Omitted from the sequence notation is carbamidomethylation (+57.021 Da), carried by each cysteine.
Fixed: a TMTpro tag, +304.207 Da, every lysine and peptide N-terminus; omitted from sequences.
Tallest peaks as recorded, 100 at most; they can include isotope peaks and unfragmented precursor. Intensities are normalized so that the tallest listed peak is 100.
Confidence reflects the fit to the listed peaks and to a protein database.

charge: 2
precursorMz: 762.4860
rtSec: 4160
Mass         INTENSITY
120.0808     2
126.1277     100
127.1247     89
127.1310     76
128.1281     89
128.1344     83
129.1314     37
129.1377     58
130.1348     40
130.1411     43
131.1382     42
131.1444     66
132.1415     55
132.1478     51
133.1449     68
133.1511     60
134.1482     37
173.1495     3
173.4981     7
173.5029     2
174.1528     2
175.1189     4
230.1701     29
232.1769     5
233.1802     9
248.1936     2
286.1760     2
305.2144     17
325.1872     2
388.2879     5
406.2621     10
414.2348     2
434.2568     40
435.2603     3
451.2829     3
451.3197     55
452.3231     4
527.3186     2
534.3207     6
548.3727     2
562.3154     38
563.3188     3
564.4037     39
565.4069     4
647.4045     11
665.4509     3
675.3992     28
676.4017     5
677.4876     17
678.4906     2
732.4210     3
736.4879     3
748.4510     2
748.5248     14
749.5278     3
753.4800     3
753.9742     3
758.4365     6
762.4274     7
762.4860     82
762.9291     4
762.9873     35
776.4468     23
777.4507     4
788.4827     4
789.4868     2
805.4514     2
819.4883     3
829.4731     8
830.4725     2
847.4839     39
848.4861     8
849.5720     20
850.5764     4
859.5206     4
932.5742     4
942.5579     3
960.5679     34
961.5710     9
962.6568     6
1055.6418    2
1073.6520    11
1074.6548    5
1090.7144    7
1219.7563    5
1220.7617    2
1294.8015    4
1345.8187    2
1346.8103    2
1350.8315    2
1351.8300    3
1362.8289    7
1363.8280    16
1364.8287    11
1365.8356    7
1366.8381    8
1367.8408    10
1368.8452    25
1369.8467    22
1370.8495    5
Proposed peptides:
1) EQLTAILK [99%]
Formula: C57[13C]14H124N12[15N]4O19
Error: -0.3 ppm
Source protein: Matrix remodeling associated 7 (Mxra7, A0A8I6GB26)
Position in protein: 140-147
Species: Rattus norvegicus
Residues the ladder does not order: none
Interpreted peaks:
mz,ion
126.1277,tag reporter
127.1247,tag reporter
127.1310,tag reporter
128.1281,tag reporter
128.1344,tag reporter
129.1314,tag reporter
129.1377,tag reporter
130.1348,tag reporter
130.1411,tag reporter
131.1382,tag reporter
131.1444,tag reporter
132.1415,tag reporter
132.1478,tag reporter
133.1449,tag reporter
133.1511,tag reporter
134.1482,tag reporter
286.1760,internal LTA
305.2144,intact tag
406.2621,a_1
414.2348,internal QLTA
434.2568,b_1
435.2603,b_1 iso1
451.3197,y_1
452.3231,y_1 iso1
534.3207,a_2
562.3154,b_2
563.3188,b_2 iso1
564.4037,y_2
565.4069,y_2 iso1
647.4045,a_3
675.3992,b_3
676.4017,b_3 iso1
677.4876,y_3
678.4906,y_3 iso1
748.4510,a_4
748.5248,y_4
749.5278,y_4 iso1
753.4800,precursor-H2O++
753.9742,precursor-NH3++
758.4365,b_4-H2O
762.4860,precursor++
762.9873,precursor++ iso1
776.4468,b_4
777.4507,b_4 iso1
819.4883,a_5
829.4731,b_5-H2O
830.4725,b_5-H2O iso1
847.4839,b_5
848.4861,b_5 iso1
849.5720,y_5
850.5764,y_5 iso1
932.5742,a_6
942.5579,b_6-H2O
960.5679,b_6
961.5710,b_6 iso1
962.6568,y_6
1055.6418,b_7-H2O
1073.6520,b_7
1074.6548,b_7 iso1
1090.7144,y_7

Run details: Biological source: Rattus norvegicus. Digestion: trypsin. Acquisition: HCD on Orbitrap Fusion.